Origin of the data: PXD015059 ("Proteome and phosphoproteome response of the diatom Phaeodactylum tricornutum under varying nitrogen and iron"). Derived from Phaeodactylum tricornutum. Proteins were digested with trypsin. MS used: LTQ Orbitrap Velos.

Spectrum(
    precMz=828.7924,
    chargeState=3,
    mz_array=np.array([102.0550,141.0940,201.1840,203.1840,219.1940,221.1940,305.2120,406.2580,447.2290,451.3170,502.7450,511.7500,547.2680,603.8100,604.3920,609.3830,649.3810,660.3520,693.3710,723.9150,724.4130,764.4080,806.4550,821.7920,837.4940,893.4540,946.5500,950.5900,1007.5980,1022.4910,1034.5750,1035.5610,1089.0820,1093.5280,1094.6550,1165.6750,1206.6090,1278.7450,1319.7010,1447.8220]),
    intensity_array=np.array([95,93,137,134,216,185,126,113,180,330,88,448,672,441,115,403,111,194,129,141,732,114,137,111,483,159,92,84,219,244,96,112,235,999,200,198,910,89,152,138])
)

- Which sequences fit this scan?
  1. [iTRAQ8plex]-STGVDEEALIASGILDGTK[iTRAQ8plex] [almost certain]

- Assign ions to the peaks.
  b8 (1093.5280) | b9 (1206.6090) | y4 (724.4130) | y5 (837.4940) | y3 (609.3830) | y1 (451.3170) | b7 (1022.4910) | y7 (1007.5980) | y8 (1094.6550) | y9 (1165.6750) | b6 (893.4540) | b10 (1319.7010) | cleaved tag (305.2120) | b5 (764.4080) | b4 (649.3810) | E immonium (102.0550) | y10 (1278.7450) | y6 (950.5900)

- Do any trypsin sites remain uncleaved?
  Missed sites: 0.

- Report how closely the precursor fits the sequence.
  Referenced to the computed m/z of 828.7933, the error is -1.1 ppm.

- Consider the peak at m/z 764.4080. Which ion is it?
  That peak, m/z 764.4080, is b5: the first 5 residues (STGVD), charge 1+.